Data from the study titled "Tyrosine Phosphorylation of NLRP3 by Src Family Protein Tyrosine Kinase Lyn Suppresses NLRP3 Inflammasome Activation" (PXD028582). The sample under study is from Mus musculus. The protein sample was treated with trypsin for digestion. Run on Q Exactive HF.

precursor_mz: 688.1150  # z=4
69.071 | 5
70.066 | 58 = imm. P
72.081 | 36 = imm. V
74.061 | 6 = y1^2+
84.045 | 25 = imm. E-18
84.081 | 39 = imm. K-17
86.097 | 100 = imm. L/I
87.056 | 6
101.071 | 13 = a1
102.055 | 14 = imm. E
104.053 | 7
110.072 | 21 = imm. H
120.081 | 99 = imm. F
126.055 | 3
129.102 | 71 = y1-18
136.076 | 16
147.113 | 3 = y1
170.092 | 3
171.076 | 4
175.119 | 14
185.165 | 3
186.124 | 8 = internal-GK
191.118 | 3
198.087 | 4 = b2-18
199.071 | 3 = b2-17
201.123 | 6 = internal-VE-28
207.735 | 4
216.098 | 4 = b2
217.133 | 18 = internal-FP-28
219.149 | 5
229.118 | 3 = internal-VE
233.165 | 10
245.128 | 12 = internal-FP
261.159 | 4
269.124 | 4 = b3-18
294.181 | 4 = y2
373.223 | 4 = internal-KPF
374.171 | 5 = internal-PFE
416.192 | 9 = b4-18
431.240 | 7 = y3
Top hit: QSAFPFESGKPFKIQVLVEADHFK, 60%; or anything else, 40%
Precursor neutral mass: 2748.431 Da